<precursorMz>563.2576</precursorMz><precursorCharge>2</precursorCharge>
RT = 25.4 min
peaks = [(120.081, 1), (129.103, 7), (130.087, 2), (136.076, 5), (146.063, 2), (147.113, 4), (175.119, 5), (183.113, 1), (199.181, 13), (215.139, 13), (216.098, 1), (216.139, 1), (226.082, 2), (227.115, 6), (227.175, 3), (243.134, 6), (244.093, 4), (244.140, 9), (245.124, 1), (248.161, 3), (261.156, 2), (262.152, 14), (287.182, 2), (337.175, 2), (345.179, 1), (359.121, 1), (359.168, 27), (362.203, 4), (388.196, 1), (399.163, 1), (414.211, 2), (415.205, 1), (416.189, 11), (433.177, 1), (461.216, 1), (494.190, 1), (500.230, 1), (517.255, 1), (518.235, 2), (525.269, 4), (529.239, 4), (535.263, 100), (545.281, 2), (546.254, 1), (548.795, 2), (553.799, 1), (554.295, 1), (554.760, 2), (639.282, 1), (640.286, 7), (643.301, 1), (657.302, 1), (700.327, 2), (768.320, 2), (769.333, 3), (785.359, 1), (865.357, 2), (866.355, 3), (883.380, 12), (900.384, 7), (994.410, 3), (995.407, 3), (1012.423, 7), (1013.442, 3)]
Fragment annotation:
  147.113 y1
  248.161 y2
  362.203 y3
  525.269 y4
  769.333 y6
  883.380 y7
  1012.423 y8
  243.134 b2
  129.103 y1-18
  130.087 y1-17
  345.179 y3-17
  866.355 y7-17
  994.410 y8-18
  215.139 a2
  359.121 internal-NED
  494.190 internal-DYNT
  136.076 Imm-Y
  995.407 y8-18 M+1
Putative peptide: IENEDYNTK
Probability correct: 99%
PTMs: none | Elemental formula: C47H72N12O20 | Calculated monoisotopic mass: 1124.4986 Da | Error: +1.8 ppm | Backbone bonds with an ion: 7 of 8 | Measured neutral mass: 1124.501 Da | Order taken from the database: E4-D5

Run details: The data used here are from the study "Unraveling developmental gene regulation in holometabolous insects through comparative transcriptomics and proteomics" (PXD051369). The sample comes from Bombyx mori. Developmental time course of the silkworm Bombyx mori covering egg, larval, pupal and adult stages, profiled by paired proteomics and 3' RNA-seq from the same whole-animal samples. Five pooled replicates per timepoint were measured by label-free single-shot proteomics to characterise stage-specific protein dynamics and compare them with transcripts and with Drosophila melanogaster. Recorded for this sample: material: whole animal; time: pupa, day 3 post-pupation; stage: pupa. The digestion used trypsin. Instrument = Orbitrap Exploris 480; fragmentation = HCD.